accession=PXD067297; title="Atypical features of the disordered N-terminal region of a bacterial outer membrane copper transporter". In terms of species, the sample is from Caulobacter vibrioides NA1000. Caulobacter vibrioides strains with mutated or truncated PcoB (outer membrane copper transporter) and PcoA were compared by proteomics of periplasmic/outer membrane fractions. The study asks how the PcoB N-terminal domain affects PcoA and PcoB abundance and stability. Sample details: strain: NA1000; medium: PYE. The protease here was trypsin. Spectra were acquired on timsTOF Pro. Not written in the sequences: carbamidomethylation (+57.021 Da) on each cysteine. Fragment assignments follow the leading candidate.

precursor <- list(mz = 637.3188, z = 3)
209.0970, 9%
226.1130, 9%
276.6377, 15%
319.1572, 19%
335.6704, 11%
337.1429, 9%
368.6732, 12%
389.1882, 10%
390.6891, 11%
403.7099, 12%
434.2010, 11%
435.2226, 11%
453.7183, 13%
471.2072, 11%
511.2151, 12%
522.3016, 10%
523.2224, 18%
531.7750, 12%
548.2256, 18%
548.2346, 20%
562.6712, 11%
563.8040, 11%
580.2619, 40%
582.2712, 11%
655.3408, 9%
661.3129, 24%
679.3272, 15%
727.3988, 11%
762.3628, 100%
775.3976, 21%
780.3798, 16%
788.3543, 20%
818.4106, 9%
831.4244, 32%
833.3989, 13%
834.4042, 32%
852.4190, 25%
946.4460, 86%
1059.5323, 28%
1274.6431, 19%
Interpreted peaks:
- b7-H2O+, 762.3628
- y9+, 946.4460
- b5+, 580.2619
- y8+, 831.4244
- y10+, 1059.5323
- y6+, 661.3129
- y5+, 548.2346
- b7+, 780.3798
- b6+, 679.3272
- b8-H2O+, 833.3989
- b7++, 390.6891
- internal-AYVT, 435.2226
- y16++, 818.4106
ID: HHAAYVTALN(+0.98)GLLNGDDK (prob. 0.99)
Modifications: deamidation on N10
Calculated mass: 1908.9330 Da
Matched intensity: 52%
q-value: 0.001